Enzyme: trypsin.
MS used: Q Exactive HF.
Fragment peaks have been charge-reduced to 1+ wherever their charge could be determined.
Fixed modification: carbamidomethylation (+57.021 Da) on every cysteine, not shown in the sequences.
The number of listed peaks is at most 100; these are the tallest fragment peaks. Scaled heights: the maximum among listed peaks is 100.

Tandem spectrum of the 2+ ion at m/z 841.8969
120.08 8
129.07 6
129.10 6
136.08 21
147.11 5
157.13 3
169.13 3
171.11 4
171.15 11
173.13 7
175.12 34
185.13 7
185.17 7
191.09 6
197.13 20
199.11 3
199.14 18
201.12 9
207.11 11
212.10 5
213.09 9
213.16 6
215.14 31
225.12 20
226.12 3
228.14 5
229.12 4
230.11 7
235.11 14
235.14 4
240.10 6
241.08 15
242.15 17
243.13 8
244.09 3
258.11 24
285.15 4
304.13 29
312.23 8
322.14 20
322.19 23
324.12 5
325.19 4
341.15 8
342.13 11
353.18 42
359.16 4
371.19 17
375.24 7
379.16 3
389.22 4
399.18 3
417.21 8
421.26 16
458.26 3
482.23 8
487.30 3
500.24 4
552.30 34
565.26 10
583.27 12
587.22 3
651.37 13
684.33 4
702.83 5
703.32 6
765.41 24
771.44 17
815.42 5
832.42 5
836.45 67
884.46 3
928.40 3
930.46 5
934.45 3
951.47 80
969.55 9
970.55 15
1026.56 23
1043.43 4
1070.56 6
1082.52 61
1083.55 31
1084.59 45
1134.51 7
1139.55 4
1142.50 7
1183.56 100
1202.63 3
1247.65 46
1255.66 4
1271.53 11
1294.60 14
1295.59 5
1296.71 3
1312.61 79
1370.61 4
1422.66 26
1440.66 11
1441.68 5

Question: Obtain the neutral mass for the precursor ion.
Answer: It is 1681.779 Da, since (m/z − 1.00728) × 2 gives that value.

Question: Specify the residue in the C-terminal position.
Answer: Arginine, written R.

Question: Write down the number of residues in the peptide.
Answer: 14 residues long.

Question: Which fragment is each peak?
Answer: y10 1183.56; y8 951.47; y11 1312.61; y7 836.45; y9 1082.52; b3-H2O 353.18; y1 175.12; y4 552.30; a2 215.14; y12-H2O 1422.66; y6 765.41; int(QE) 258.11; y2 322.19; b2-H2O 225.12; int(LQ) 242.15; b3 371.19; y3 421.26; y11-H2O 1294.60; y5 651.37; b5-H2O 583.27; y12 1440.66; int(QET-H2O) 341.15; b2 243.13; F immonium 120.08; b4-H2O 482.23; int(QE-CO) 230.11; int(QE-H2O) 240.10; y11-NH3 1295.59; b4 500.24; int(ANV) 285.15; int(QET) 359.16; y8-NH3 934.45

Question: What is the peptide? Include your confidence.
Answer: ELQETMDANVMVFR [99%]

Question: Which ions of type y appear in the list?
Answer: y1, y2, y3, y4, y5, y6, y7, y8, y9, y10, y11 and y12.

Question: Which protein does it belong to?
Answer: Succinate dehydrogenase flavoprotein subunit (sdhA2, A0ABY3Z053), residues 456 to 469.

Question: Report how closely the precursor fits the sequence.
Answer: The m/z should be 841.8975 in theory, so the error is -0.7 ppm.

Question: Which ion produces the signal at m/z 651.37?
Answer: m/z 651.37: y5, the last 5 residues (VMVFR), charge 1+.